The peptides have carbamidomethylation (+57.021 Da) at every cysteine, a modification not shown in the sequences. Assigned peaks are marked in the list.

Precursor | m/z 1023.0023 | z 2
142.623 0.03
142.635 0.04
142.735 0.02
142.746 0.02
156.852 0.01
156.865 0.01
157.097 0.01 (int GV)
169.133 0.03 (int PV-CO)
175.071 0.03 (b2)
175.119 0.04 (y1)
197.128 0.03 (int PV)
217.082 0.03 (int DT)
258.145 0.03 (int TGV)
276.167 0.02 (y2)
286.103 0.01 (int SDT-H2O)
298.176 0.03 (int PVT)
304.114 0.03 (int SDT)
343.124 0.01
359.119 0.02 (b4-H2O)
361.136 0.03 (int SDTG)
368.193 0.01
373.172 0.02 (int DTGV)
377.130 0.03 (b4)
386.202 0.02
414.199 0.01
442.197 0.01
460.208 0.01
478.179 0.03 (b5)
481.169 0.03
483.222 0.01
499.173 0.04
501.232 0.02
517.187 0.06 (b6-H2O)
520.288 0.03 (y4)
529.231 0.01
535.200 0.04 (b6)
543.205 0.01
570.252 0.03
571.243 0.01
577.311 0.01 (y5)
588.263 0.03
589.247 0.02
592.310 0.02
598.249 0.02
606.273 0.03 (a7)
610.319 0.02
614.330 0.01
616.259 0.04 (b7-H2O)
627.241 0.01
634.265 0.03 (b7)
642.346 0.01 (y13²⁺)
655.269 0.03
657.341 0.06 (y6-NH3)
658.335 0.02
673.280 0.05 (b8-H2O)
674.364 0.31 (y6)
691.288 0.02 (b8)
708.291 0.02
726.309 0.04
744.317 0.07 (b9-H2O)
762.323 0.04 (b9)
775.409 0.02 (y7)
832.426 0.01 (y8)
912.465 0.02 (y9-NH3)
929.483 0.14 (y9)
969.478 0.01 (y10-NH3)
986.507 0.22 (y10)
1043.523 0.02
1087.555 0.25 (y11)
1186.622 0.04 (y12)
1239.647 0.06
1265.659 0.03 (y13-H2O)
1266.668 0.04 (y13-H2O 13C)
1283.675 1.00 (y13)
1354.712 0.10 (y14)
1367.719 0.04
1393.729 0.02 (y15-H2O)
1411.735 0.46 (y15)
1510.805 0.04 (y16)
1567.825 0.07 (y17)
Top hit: SSSDTGVGAPVTGPGTPGPFTR
Certainty: 99%
Alternatives: none
Modifications: none | Chemical formula: C87H137N25O32 | Calculated mass: 2043.9861 Da | Error: +1.9 ppm | Bonds covered: 18 of 21 | Peptide ends: one end was not made by the enzyme

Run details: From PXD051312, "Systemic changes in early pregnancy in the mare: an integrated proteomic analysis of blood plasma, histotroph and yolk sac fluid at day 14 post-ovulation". The sample originates from Equus caballus. The proteins underwent trypsin digestion. Fragmentation = HCD.